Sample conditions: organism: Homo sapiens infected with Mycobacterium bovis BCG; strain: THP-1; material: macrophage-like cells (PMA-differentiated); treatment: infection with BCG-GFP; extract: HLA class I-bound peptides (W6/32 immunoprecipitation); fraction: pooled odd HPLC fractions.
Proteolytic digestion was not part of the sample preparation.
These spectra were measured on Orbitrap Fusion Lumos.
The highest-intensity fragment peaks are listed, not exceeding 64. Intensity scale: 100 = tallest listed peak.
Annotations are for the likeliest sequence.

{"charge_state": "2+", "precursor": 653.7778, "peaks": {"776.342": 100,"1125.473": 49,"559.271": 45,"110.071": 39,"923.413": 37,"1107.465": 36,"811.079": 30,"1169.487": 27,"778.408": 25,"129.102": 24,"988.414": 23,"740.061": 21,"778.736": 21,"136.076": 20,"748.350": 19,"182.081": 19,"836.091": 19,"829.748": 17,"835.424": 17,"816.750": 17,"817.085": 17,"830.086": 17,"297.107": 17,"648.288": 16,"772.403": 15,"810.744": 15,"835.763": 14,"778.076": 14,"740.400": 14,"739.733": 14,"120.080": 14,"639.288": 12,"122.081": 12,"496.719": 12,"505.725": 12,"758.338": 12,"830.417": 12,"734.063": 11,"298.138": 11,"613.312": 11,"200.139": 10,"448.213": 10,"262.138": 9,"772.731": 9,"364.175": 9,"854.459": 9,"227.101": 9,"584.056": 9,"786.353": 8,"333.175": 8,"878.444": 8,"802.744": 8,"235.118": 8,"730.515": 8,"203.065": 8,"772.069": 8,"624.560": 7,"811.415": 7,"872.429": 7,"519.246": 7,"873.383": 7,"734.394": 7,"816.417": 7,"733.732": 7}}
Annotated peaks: {"182.081": "y1", "297.107": "y2", "1169.487": "y9", "235.118": "b2", "519.246": "b4", "648.288": "b5", "776.342": "b6", "923.413": "b7", "505.725": "b8²⁺", "1125.473": "b9", "364.175": "b3-H2O", "758.338": "b6-H2O", "496.719": "b8-H2O²⁺", "1107.465": "b9-H2O", "748.350": "a6", "203.065": "SD internal", "639.288": "PFHEQ internal", "786.353": "PFHEQF internal", "110.071": "Imm-H", "120.080": "Imm-F", "136.076": "Imm-Y"}
Best hit: HPFHEQFSDY
Probability correct: 99%
Chemical formula: C61H75N15O18; Precursor error: -0.3 ppm; Matched intensity: 45%; Bonds covered: 8 of 9; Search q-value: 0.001; Source protein: Midasin (MDN1, Q9NU22); Protein positions: 5436-5445; Observed mass: 1305.541 Da; Residues the ladder does not order: F3-H4